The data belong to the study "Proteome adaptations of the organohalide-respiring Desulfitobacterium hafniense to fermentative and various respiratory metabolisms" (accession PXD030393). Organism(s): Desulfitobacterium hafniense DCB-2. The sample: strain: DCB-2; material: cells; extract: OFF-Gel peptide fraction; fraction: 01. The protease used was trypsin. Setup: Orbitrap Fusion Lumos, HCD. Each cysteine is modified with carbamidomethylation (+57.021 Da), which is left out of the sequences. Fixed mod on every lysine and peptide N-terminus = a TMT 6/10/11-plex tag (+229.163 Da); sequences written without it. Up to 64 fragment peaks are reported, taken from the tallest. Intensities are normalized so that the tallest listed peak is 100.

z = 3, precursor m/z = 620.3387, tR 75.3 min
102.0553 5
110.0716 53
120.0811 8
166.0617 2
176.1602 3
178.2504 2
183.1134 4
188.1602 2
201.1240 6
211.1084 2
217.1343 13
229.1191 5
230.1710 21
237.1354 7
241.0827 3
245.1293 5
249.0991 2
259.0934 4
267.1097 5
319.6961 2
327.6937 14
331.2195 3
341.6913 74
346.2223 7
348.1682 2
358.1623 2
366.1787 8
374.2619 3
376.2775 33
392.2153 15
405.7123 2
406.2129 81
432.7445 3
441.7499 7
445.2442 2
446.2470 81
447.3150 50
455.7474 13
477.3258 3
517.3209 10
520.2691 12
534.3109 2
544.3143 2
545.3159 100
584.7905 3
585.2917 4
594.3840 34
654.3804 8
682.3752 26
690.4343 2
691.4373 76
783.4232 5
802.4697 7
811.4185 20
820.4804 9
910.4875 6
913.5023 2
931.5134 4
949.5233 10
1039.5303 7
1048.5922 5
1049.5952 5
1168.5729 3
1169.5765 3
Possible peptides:
1) TDVHEVEEPFAK (confidence 0.99)
Formula: C78[13C]8H133N17[15N]2O26
Theoretical neutral mass: 1857.9878 Da
Precursor error: +3.5 ppm
Share of listed intensity explained: 92%
Bond coverage: 11 of 11
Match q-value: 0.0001
Residues the ladder does not order: none
Matched peaks:
102.0553 5 imm(E)
110.0716 53 imm(H)
120.0811 8 imm(F)
166.0617 2 ?
176.1602 3 ?
178.2504 2 ?
183.1134 4 ?
188.1602 2 ?
201.1240 6 int. EV-CO
211.1084 2 int. EV-H2O
217.1343 13 int. PF-CO
229.1191 5 int. EV
230.1710 21 tag ion
237.1354 7 int. VH
241.0827 3 int. EE-H2O
245.1293 5 int. PF
249.0991 2 int. HE-H2O
259.0934 4 int. EE
267.1097 5 int. HE
319.6961 2 ?
327.6937 14 ?
331.2195 3 b_1
341.6913 74 b_4 2+
346.2223 7 y_4 2+
348.1682 2 int. VHE-H2O
358.1623 2 int. EVE
366.1787 8 int. VHE
374.2619 3 ?
376.2775 33 y_1
392.2153 15 ?
405.7123 2 ?
406.2129 81 b_5 2+
432.7445 3 ?
441.7499 7 ?
445.2442 2 ?
446.2470 81 b_2
447.3150 50 y_2
455.7474 13 b_6 2+
477.3258 3 ?
517.3209 10 a_3
520.2691 12 b_7 2+
534.3109 2 ?
544.3143 2 ?
545.3159 100 b_3
584.7905 3 b_8 2+
585.2917 4 b_8 2+ 13C
594.3840 34 y_3
654.3804 8 a_4
682.3752 26 b_4
690.4343 2 ?
691.4373 76 y_4
783.4232 5 a_5
802.4697 7 y_5-H2O
811.4185 20 b_5
820.4804 9 y_5
910.4875 6 b_6
913.5023 2 ?
931.5134 4 y_6-H2O
949.5233 10 y_6
1039.5303 7 b_7
1048.5922 5 y_7
1049.5952 5 y_7 13C
1168.5729 3 b_8
1169.5765 3 b_8 13C